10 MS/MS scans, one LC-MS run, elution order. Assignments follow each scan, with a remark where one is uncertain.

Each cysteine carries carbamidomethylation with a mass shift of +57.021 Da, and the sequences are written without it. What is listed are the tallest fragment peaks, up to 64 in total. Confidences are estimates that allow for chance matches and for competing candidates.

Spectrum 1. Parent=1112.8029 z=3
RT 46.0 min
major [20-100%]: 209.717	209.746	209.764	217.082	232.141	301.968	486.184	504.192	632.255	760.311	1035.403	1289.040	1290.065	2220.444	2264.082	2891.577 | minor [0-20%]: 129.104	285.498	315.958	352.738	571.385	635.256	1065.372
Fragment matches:
b(2) 217.082
y(2) 232.141
b(5)-H2O 486.184
b(5) 504.192
b(6) 632.255
b(7) 760.311
y(9) 1035.403
y(26)²⁺ 1289.040
Peptide: DTTDAQQPAGLTSDSAHATAAGSM[Oxidation]PM[Oxidation]EEDADGR (60%)

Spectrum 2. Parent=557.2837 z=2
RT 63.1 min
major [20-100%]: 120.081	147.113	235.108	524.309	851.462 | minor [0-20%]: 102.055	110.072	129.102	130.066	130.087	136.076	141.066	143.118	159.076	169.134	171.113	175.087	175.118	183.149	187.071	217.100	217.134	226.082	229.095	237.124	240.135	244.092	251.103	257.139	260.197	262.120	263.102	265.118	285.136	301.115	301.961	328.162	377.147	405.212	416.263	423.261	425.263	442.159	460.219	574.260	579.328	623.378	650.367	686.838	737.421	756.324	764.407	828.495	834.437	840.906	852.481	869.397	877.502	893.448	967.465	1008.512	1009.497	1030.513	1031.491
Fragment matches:
F immonium 120.081
y(1)-H2O 129.102
y(1)-NH3 130.087
Y immonium 136.076
y(1) 147.113
internal NN 229.095
a(2) 235.108
internal TY-CO 237.124
y(2) 260.197
internal FN 262.120
b(2) 263.102
internal TY 265.118
internal NNV 328.162
b(3) 377.147
y(3) 423.261
y(4) 524.309
y(5) 623.378
y(6) 737.421
y(7)-NH3 834.437
y(7) 851.462
Peptide: DFNNVTYIK (99%)
Modified residues: none; Matched intensity: 59%

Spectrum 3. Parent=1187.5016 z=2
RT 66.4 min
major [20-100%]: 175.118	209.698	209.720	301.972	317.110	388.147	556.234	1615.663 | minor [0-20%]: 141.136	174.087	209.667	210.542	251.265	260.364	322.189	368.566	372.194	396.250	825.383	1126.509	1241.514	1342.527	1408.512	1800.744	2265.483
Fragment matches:
a(2) 174.087
y(1) 175.118
b(3) 317.110
y(2) 322.189
b(4) 388.147
b(6)-H2O 556.234
y(7) 825.383
y(9) 1126.509
y(10) 1241.514
y(14) 1615.663
y(16) 1800.744
Peptide: NSDASVNASDATDWDSSSNQFR (90%)
Modified residues: none; Matched intensity: 41%

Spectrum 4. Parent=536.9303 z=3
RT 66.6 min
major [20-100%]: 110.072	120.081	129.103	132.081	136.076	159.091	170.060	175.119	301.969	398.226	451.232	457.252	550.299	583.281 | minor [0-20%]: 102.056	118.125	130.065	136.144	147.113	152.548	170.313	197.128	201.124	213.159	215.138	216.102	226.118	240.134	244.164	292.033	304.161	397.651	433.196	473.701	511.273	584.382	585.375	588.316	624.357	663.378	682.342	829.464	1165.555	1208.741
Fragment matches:
E immonium 102.056
F immonium 120.081
W immonium 159.091
y(1) 175.119
y(3)²⁺ 226.118
y(2) 304.161
y(3) 451.232
b(7)²⁺ 473.701
y(4) 550.299
y(9)²⁺ 583.281
y(5) 663.378
y(9) 1165.555
Peptide: WEKPEEM[Oxidation]IVFER (99%)
Modified residues: oxidation on M7; Matched intensity: 40%

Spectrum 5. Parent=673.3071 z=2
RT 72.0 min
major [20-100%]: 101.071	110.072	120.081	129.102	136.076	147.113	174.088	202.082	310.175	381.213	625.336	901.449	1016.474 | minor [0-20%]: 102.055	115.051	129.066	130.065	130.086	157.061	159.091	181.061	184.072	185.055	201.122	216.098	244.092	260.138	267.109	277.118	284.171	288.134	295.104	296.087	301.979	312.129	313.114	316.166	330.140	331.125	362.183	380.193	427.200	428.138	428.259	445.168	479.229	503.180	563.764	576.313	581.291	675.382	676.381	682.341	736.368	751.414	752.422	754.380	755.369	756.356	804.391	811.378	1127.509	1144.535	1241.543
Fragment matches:
Q immonium 101.071
E immonium 102.055
F immonium 120.081
y(1)-H2O 129.102
y(1)-NH3 130.086
Y immonium 136.076
y(1) 147.113
a(2) 174.088
b(2)-H2O 184.072
b(2)-NH3 185.055
b(2) 202.082
internal SQ 216.098
internal QD 244.092
internal FE 277.118
y(2) 310.175
b(3)-H2O 312.129
b(3)-NH3 313.114
internal PFA 316.166
b(3) 330.140
internal SQD 331.125
y(3) 381.213
b(4)-NH3 428.138
b(4) 445.168
internal PFAY 479.229
y(9)-H2O²⁺ 563.764
y(5) 625.336
y(6)-H2O 736.368
y(6) 754.380
y(7) 901.449
y(8) 1016.474
y(9)-NH3 1127.509
y(9) 1144.535
Peptide: NSQDFEPFAYK (99%)
Modified residues: none; Matched intensity: 66%

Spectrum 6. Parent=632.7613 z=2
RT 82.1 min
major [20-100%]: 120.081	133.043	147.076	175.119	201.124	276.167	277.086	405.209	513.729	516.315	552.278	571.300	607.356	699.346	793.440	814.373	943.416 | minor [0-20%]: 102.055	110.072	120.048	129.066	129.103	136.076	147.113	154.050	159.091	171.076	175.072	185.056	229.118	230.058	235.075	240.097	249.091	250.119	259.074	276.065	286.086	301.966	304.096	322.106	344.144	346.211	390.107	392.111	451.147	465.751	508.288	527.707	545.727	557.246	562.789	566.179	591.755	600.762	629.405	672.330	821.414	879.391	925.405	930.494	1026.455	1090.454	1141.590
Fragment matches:
E immonium 102.055
F immonium 120.081
a(2) 147.076
b(2) 175.072
y(1) 175.119
internal SM[Oxidation] 235.075
internal M[Oxidation]E-CO 249.091
internal M[Oxidation]E-H2O 259.074
y(2) 276.167
internal M[Oxidation]E 277.086
b(3)-H2O 304.096
b(3) 322.106
internal M[Oxidation]ED 392.111
y(3) 405.209
b(4) 451.147
y(8)-CH4SO²⁺ 513.729
y(8)²⁺ 545.727
y(4) 552.278
b(5) 566.179
p-CH4SO²⁺ 600.762
y(5) 699.346
y(6) 814.373
y(7)-H2O 925.405
y(7) 943.416
y(8)-CH4SO 1026.455
y(8) 1090.454
Peptide: SSM[Oxidation]EDFFETR (99%)
Modified residues: oxidation on M3; Matched intensity: 62%

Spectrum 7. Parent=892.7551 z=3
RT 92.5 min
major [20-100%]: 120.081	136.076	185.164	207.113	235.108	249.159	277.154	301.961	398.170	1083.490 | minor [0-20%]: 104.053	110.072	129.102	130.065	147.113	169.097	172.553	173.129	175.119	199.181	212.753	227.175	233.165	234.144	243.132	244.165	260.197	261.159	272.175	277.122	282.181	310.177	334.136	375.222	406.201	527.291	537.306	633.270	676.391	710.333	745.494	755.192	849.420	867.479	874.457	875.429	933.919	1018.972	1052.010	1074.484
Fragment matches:
M immonium 104.053
H immonium 110.072
F immonium 120.081
y(1)-H2O 129.102
Y immonium 136.076
y(1) 147.113
a(2) 207.113
b(2) 235.108
internal IE 243.132
internal YI-CO 249.159
internal YI 277.154
y(2) 310.177
b(3) 398.170
y(4) 537.306
b(16)²⁺ 933.919
y(18)²⁺ 1018.972
y(19)-H2O²⁺ 1074.484
y(19)²⁺ 1083.490
Peptide: SFYIEGLNLM[Oxidation]AHNLCSGTDNIYK (90%)
Modified residues: oxidation on M10; Matched intensity: 64%

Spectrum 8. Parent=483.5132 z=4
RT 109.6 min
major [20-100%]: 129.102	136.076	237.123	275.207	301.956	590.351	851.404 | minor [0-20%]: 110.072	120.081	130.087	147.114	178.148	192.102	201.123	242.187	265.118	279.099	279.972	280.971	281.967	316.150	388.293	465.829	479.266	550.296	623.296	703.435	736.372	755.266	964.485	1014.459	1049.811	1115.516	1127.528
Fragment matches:
H immonium 110.072
y(1)-H2O 129.102
y(1)-NH3 130.087
Y immonium 136.076
y(1) 147.114
internal IS 201.123
a(2) 237.123
internal IK 242.187
b(2) 265.118
y(2) 275.207
internal YD 279.099
internal ISD 316.150
y(3) 388.293
y(5) 590.351
y(6) 703.435
b(9) 1115.516
Peptide: TYDLLHAWDIISDIKK (90%)
Modified residues: none; Matched intensity: 74%

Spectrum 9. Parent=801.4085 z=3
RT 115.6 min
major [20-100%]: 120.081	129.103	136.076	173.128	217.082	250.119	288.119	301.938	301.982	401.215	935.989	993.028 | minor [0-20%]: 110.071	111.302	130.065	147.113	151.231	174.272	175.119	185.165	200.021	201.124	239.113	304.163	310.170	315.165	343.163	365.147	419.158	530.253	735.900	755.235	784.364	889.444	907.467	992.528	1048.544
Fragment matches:
Y immonium 136.076
y(1) 175.119
b(2) 217.082
b(3) 288.119
b(4) 419.158
y(12)²⁺ 735.900
y(15)²⁺ 907.467
y(16)²⁺ 935.989
y(17)²⁺ 992.528
y(17)²⁺ isotope 993.028
Peptide: TDAMLGDDIADLLPELRPYQR (90%)
Modified residues: none; Matched intensity: 43%; Source protein: RING-finger, DEAD-like helicase, PHD and SNF2 domain-containing protein (At2g40770, F4II36); Residues: 273-293

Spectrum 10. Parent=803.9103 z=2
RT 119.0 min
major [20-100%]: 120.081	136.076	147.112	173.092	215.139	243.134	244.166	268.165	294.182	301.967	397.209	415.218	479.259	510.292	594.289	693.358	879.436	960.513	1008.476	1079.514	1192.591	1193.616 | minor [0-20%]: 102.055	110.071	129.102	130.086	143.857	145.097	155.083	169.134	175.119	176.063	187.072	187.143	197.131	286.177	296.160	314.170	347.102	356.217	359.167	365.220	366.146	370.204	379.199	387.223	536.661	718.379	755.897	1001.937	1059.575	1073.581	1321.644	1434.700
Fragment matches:
E immonium 102.055
F immonium 120.081
y(1)-H2O 129.102
y(1)-NH3 130.086
a(2) 145.097
y(1) 147.112
b(2)-H2O 155.083
b(2) 173.092
internal TL-CO 187.143
internal TL 215.139
internal LE 243.134
b(3)-H2O 268.165
b(3) 286.177
y(2) 294.182
internal ELA-H2O 296.160
internal ELA 314.170
internal LEL 356.217
y(3) 365.220
a(4) 387.223
b(4)-H2O 397.209
b(4) 415.218
y(4) 479.259
b(5)-H2O 510.292
y(5) 594.289
y(6) 693.358
y(7) 879.436
y(8) 1008.476
y(9) 1079.514
y(10) 1192.591
y(11) 1321.644
Peptide: ATLELAEWVDNAFK (99%)
Modified residues: none; Matched intensity: 75%

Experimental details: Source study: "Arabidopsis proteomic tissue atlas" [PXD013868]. Source organism: Arabidopsis thaliana. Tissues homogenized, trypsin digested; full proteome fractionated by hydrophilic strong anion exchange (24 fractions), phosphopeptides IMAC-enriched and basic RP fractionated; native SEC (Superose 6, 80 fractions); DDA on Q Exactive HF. Experimental condition: strain: Columbia-0; genotype: wild type. Protein digestion was performed with trypsin. Spectra from Q Exactive HF, fragmentation method HCD.